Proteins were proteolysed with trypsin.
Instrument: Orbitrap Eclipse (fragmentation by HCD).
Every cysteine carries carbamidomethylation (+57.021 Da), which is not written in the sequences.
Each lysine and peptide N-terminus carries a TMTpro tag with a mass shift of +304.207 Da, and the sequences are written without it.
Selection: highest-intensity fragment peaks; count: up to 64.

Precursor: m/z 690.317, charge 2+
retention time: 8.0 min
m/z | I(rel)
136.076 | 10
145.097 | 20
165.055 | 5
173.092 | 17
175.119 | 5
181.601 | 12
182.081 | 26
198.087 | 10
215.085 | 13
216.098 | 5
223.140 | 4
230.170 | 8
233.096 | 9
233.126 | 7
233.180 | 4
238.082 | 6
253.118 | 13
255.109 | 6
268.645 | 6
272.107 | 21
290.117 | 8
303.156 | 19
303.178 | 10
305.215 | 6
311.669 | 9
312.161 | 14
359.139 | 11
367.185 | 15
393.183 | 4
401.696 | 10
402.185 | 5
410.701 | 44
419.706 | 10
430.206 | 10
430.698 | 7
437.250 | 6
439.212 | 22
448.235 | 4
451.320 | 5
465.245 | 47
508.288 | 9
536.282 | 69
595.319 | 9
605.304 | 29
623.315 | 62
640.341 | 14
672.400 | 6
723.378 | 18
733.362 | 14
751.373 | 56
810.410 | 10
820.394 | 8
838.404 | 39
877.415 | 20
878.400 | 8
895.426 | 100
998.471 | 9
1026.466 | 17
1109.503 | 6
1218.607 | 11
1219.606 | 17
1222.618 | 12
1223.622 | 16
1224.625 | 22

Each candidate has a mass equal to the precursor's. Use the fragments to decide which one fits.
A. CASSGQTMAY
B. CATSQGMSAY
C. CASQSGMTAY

C, which is CASQSGMTAY. b and y ions matched to peaks: 6 for A, 4 for B and 9 for C.

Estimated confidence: firm, 99%
Marked peaks: 136.08: imm(Y) | 145.10: internal TA-CO | 173.09: internal TA | 182.08: y(1) | 198.09: internal SQ-H2O | 215.09: internal MT-H2O | 216.10: internal SQ | 233.10: internal MT | 253.12: y(2) | 272.11: internal GMT-H2O | 290.12: internal GMT | 305.22: intact tag | 437.25: a(1) | 465.25: b(1) | 508.29: a(2) | 536.28: b(2) | 595.32: a(3) | 605.30: b(3)-H2O | 623.32: b(3) | 723.38: a(4) | 733.36: b(4)-H2O | 751.37: b(4) | 810.41: a(5) | 820.39: b(5)-H2O | 838.40: b(5) | 877.42: b(6)-H2O | 878.40: b(6)-NH3 | 895.43: b(6) | 998.47: a(7) | 1026.47: b(7) | 1109.50: b(8)-H2O